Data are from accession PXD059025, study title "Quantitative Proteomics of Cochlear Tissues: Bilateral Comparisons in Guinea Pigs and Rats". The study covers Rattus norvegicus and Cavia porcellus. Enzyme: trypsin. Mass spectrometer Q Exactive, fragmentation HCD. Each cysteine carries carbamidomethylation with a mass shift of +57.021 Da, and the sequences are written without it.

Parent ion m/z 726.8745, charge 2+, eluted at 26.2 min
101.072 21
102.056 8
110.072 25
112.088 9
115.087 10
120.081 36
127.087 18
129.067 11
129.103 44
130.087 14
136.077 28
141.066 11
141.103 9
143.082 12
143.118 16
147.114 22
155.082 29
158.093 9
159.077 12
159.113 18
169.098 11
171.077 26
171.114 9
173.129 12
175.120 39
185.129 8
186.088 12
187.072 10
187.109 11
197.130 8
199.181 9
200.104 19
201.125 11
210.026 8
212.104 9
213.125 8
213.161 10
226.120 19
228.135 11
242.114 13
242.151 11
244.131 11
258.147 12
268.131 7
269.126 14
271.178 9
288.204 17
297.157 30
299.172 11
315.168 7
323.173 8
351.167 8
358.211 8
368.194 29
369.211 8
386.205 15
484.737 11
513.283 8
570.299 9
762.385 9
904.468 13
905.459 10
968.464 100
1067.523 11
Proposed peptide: SVGAAVPGPM[Oxidation]GPSGPR
How sure: almost certain
Not ruled out: n/a
Modified residues: oxidation on M10
Calculated mass: 1451.7191 Da
Precursor mass error: +10.6 ppm
Intensity explained: 42%
Backbone bonds with an ion: 8 of 15
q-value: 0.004
Protein match: Collagen type I alpha 1 chain (COL1A1, H0V0L8)
Position in protein: 162-177
Fragment matches: [(112.088, "imm. R-NH3"), (158.093, "y1-NH3+"), (159.113, "a2+"), (169.098, "b2-H2O+"), (175.120, "y1+"), (187.109, "b2+"), (200.104, "int(GAA)"), (226.120, "b3-H2O+"), (228.135, "int(VGA)"), (242.114, "int(GPS)"), (242.151, "int(AAV)"), (244.131, "b3+"), (297.157, "b4-H2O+"), (299.172, "int(VGAA)"), (315.168, "b4+"), (358.211, "a5+"), (368.194, "b5-H2O+"), (386.205, "b5+"), (484.737, "y10++"), (513.283, "y5+"), (570.299, "y6+"), (904.468, "y10-CH4SO+"), (968.464, "y10+")]